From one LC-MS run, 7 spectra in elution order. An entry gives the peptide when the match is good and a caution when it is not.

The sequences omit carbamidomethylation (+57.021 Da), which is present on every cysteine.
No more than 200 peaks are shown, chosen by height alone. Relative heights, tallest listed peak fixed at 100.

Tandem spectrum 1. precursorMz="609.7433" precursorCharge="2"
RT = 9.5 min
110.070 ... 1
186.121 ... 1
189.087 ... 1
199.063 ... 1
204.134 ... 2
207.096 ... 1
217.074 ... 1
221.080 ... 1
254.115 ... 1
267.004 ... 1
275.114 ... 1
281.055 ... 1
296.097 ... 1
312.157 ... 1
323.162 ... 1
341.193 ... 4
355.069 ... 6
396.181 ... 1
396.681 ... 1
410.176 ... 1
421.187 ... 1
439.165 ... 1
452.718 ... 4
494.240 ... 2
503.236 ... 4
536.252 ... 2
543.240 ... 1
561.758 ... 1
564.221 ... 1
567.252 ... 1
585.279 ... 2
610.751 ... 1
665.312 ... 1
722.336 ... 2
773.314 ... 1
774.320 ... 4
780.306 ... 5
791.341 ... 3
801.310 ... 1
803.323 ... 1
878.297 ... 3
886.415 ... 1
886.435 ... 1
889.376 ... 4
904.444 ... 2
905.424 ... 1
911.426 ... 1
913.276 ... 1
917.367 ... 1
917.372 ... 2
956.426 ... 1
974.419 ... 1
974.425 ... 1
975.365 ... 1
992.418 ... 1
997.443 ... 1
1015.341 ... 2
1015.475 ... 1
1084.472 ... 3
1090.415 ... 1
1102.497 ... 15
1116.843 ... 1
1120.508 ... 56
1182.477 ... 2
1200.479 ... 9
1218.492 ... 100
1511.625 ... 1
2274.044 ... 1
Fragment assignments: 204.134: y2; 341.193: y3; 722.336: y6; 878.297: b7; 1015.341: b8; 567.252: y5-H2O; 791.341: y7-H3PO4; 396.181: y7-H3PO4++; 904.444: y8-H3PO4; 452.718: y8-H3PO4++; 503.236: y9-H3PO4++; 312.157: b3-H2O; 536.252: b5-H3PO4; 780.306: b7-H3PO4; 917.372: b8-H3PO4; 189.087: a2; 110.070: H immonium; 396.681: y7-H3PO4++ iso1
What it could be:
- DTLS(+79.97)HEDHGK (85%)
Elemental formula: C46H72N15O22P; Monoisotopic mass: 1217.4714 Da; Mass error: +0.5 ppm; Protein match: Serine protease inhibitor A3L (Serpina3l, P05544); Observed mass: 1217.472 Da

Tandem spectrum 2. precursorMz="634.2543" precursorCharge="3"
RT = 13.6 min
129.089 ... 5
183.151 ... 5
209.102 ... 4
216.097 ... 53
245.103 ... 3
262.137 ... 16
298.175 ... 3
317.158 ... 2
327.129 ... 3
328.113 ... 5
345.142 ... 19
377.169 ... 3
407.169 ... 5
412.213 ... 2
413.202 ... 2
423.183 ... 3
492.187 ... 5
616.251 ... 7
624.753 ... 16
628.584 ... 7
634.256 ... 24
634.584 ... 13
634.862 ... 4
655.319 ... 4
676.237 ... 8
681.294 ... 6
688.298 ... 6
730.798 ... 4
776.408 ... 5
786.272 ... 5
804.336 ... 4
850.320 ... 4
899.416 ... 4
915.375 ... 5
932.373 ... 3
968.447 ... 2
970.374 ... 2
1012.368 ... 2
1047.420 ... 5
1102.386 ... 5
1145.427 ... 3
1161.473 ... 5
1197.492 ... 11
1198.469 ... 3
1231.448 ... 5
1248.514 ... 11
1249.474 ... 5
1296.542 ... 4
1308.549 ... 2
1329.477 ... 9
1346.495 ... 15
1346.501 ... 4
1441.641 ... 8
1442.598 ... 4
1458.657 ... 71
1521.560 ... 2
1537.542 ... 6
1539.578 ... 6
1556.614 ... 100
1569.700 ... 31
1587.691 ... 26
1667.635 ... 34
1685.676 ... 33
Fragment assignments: 262.137: y2; 377.169: y3; 492.187: y4; 1346.495: y11; 1556.614: y13; 1685.676: y14; 216.097: b2; 345.142: b3; 676.237: y6-H3PO4; 804.336: y7-H3PO4; 1012.368: y8-H2O; 1047.420: y9-H3PO4; 1161.473: y10-H3PO4; 1248.514: y11-H3PO4; 1329.477: y11-NH3; 624.753: y11-H3PO4++; 681.294: y12-H3PO4++; 1458.657: y13-H3PO4; 1539.578: y13-NH3; 1587.691: y14-H3PO4; 1667.635: y14-H2O; 327.129: b3-H2O; 328.113: b3-NH3; 628.584: prec-NH3+++; 634.256: prec+++; 298.175: int. PIS
What it could be:
- SQEPISNDQKDS(+79.97)DDDK (99%)
Elemental formula: C71H114N21O38P; Monoisotopic mass: 1899.7371 Da; Mass error: +2.1 ppm; Protein match: Protein LYRIC (Mtdh, Q9Z1W6); Observed mass: 1899.741 Da

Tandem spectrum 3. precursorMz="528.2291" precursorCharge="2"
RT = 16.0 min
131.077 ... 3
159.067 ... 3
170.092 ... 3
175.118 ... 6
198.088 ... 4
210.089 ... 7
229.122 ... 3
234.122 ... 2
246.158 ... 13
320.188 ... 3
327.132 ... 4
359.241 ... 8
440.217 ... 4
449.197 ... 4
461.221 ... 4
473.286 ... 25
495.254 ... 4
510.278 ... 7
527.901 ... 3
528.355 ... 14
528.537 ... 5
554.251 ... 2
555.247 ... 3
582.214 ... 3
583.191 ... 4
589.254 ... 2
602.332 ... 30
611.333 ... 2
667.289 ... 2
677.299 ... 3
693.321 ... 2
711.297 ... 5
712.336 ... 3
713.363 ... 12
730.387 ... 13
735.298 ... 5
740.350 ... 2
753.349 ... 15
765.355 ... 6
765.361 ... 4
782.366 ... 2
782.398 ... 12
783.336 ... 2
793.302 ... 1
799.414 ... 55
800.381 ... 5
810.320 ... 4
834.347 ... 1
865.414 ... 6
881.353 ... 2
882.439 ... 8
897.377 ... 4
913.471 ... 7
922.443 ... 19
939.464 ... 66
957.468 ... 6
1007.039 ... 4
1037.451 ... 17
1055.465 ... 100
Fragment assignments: 175.118: y1; 246.158: y2; 359.241: y3; 473.286: y4; 602.332: y5; 730.387: y6; 897.377: y7; 449.197: y7++; 810.320: b7; 881.353: b8; 713.363: y6-NH3; 799.414: y7-H3PO4; 712.336: b7-H3PO4
What it could be:
- GTS(+79.97)QENIAR (99%)
Elemental formula: C38H67N14O19P; Monoisotopic mass: 1054.4445 Da; Mass error: -0.8 ppm; Protein match: Phytanoyl-CoA dioxygenase, peroxisomal (Phyh, P57093); Observed mass: 1054.444 Da

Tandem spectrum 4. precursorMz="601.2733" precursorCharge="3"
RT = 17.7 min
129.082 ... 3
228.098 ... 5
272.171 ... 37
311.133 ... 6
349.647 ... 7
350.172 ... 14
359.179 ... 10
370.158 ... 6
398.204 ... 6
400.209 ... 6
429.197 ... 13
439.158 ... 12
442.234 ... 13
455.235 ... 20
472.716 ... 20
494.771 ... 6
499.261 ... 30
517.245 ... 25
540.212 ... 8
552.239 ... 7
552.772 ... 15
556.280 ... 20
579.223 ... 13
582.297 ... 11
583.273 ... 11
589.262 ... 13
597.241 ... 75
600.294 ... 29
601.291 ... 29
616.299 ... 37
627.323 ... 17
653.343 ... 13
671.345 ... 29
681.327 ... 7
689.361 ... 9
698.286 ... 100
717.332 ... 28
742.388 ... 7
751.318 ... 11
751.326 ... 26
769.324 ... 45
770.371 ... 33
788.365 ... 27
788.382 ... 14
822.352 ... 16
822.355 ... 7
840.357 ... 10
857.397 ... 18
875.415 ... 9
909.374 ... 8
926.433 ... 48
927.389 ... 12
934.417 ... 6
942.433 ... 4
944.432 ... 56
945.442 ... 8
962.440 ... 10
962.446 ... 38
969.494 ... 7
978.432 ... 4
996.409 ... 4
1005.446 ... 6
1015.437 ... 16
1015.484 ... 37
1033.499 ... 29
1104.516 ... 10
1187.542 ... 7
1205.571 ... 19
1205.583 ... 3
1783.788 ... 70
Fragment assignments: 272.171: y2; 540.212: y4; 597.241: y5; 698.286: y6; 349.647: y6++; 769.324: y7; 840.357: y8; 927.389: y9; 616.299: b6; 717.332: b7; 359.179: b7++; 788.382: b8; 875.415: b9; 962.440: b10; 1033.499: b11; 517.245: b11++; 1104.516: b12; 552.772: b12++; 1205.571: b13; 442.234: y4-H3PO4; 499.261: y5-H3PO4; 579.223: y5-H2O; 671.345: y7-H3PO4; 751.318: y7-H2O; 742.388: y8-H3PO4; 822.352: y8-H2O; 909.374: y9-H2O; 996.409: y10-H2O; 788.365: y17-H3PO4++; 350.172: b7-H2O++; 770.371: b8-H2O; 857.397: b9-H2O; 429.197: b9-H2O++; 944.432: b10-H2O; 472.716: b10-H2O++; 1015.484: b11-H2O; 1187.542: b13-H2O; 945.442: b10-H2O iso1
What it could be:
- KGSDEVTASSAATGTS(+79.97)PR (98%)
Elemental formula: C68H117N22O33P; Monoisotopic mass: 1800.7891 Da; Mass error: +5.0 ppm; Protein match: Calpastatin (Cast, P27321); Observed mass: 1800.798 Da

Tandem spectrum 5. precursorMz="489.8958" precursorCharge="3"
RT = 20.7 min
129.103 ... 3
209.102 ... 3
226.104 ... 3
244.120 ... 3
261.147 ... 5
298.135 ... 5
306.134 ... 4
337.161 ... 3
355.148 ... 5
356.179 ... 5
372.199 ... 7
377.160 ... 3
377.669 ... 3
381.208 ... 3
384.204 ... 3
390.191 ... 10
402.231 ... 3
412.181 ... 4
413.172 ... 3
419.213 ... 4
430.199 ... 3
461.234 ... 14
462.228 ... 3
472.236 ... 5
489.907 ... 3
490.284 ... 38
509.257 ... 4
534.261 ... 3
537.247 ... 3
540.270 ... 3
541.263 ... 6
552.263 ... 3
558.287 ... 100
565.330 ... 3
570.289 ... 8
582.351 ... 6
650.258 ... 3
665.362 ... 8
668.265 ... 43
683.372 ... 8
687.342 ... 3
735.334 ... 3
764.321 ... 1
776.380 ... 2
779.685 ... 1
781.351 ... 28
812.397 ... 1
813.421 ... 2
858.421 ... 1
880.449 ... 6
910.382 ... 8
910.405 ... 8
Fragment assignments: 390.191: y3; 461.234: y4; 558.287: y5; 687.342: y6; 668.265: b6; 781.351: b7; 910.382: b8; 129.103: y1-H2O; 540.270: y5-H2O; 541.263: y5-NH3; 534.261: y10-H2O++; 570.289: b6-H3PO4; 650.258: b6-H2O; 683.372: b7-H3PO4; 764.321: b7-NH3; 412.181: int. PAEN
What it could be:
- KS(+79.97)SVEGLEPAENK (55%)
- KSS(+79.97)VEGLEPAENK (35%)
Observed mass: 1466.666 Da

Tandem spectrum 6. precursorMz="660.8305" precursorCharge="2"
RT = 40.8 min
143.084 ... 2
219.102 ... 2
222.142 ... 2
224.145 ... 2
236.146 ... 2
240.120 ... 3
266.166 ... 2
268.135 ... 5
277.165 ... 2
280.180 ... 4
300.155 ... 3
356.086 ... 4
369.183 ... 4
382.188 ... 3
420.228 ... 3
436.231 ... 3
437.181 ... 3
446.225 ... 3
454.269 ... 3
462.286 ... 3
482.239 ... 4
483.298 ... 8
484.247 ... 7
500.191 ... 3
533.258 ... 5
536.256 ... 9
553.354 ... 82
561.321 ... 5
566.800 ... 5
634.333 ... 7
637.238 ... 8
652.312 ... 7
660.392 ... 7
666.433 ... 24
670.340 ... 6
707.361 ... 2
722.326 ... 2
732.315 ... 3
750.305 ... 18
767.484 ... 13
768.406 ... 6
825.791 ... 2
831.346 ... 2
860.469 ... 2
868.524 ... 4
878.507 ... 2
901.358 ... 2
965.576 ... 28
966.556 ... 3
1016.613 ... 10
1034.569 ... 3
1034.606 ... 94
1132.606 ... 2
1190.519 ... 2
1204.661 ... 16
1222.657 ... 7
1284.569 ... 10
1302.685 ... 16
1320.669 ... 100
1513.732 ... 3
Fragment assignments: 553.354: y5; 666.433: y6; 767.484: y7; 868.524: y8; 965.576: y9; 483.298: y9++; 1132.606: y10; 566.800: y10++; 356.086: b3; 1034.606: y10-H3PO4; 561.321: y11-H3PO4++; 637.238: b6-H2O; 670.340: b7-H3PO4; 750.305: b7-H2O; 652.312: prec-NH3++; 1320.669: prec; 300.155: int. PTT
What it could be:
- TSS(+79.97)PTTLPPLAR (98%)
Elemental formula: C54H94N15O21P; Monoisotopic mass: 1319.6486 Da; Mass error: -1.7 ppm; Observed mass: 1319.646 Da

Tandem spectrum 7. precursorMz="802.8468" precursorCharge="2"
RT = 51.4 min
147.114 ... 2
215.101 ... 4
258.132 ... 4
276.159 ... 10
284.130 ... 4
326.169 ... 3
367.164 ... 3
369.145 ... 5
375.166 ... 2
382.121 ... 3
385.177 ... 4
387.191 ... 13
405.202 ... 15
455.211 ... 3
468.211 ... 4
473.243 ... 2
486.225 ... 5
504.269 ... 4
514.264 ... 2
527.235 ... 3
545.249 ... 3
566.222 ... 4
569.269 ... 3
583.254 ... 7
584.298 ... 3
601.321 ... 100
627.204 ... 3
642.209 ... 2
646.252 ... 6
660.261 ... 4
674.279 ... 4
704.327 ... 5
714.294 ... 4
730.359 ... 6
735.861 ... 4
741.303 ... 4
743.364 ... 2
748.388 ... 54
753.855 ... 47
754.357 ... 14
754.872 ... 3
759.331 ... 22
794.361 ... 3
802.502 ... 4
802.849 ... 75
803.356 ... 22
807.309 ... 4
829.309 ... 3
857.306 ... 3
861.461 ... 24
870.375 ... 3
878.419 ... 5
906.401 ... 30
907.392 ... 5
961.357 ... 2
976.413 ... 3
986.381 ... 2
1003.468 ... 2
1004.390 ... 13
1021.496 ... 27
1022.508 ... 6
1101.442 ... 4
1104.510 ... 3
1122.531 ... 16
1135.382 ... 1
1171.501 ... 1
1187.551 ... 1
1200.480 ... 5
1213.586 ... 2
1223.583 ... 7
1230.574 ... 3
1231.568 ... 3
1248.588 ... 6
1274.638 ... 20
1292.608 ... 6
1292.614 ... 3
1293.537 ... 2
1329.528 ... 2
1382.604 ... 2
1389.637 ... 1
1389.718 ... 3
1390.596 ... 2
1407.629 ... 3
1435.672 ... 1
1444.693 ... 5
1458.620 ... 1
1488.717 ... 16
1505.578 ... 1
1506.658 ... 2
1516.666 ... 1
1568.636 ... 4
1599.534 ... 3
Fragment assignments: 147.114: y1; 276.159: y2; 405.202: y3; 504.269: y4; 601.321: y5; 748.388: y6; 861.461: y7; 1021.496: y8; 1122.531: y9; 1223.583: y10; 1390.596: y11; 215.101: b2; 857.306: b7; 1004.390: b8; 1101.442: b9; 1200.480: b10; 1329.528: b11; 387.191: y3-H2O; 584.298: y5-NH3; 1292.614: y11-H3PO4; 1407.629: y12-H3PO4; 704.327: y12-H3PO4++; 385.177: b4-H3PO4; 486.225: b5-H3PO4; 646.252: b6-H3PO4; 759.331: b7-H3PO4; 906.401: b8-H3PO4; 986.381: b8-H2O; 1003.468: b9-H3PO4; 753.855: prec-H3PO4++; 802.849: prec++; 326.169: int. PVE; 455.211: int. PVEE; 754.357: prec-H3PO4++ iso1; 803.356: prec++ iso1; 1022.508: y8 iso1
What it could be:
- VDS(+79.97)TTCLFPVEEK (98%)
Elemental formula: C66H106N15O27PS; Monoisotopic mass: 1603.6841 Da; Mass error: -3.1 ppm; Protein match: Glutamine--fructose-6-phosphate aminotransferase [isomerizing] 1 (Gfpt1, P82808); Observed mass: 1603.679 Da

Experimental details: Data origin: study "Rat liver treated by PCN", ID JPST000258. The sample is from Rattus rattus. Liver subcellular fractionation (homogenate supernatant, membrane, cytosol); phosphopeptide enrichment; SWATH and data-dependent acquisition on a TripleTOF 5600. Experimental condition: material: liver. Protein cleavage by trypsin. The peptides were measured on TripleTOF 5600.